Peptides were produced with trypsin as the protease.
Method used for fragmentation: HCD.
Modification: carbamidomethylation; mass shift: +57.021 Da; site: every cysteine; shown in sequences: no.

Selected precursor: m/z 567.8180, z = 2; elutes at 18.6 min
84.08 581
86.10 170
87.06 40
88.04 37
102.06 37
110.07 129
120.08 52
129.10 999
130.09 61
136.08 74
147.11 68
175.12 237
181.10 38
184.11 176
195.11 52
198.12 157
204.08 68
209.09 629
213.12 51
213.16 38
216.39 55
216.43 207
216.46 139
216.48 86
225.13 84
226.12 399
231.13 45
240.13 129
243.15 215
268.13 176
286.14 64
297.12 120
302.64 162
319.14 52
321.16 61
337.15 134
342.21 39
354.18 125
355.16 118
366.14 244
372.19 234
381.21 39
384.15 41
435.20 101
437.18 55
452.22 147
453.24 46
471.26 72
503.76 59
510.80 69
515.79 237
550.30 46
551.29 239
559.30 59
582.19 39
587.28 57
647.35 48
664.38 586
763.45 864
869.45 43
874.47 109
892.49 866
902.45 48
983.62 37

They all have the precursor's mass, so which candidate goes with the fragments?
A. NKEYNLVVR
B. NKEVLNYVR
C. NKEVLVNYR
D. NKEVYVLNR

Choice C (NKEVLVNYR). b and y ions with a match: 7 for A, 9 for B, 11 for C and 8 for D.

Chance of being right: 99%
Assignments: 84.08 -> imm. K-17, 86.10 -> imm. L/I, 87.06 -> a1, 102.06 -> imm. E, 136.08 -> imm. Y, 175.12 -> y1, 213.16 -> int. VL, 225.13 -> b2-18, 226.12 -> b2-17, 243.15 -> b2, 321.16 -> y2-17, 342.21 -> b6^2, 354.18 -> b3-18, 355.16 -> b3-17, 372.19 -> b3, 435.20 -> y3-17, 452.22 -> y3, 471.26 -> b4, 510.80 -> y8^2, 551.29 -> y4, 559.30 -> precursor-17^2, 647.35 -> y5-17, 664.38 -> y5, 763.45 -> y6, 892.49 -> y7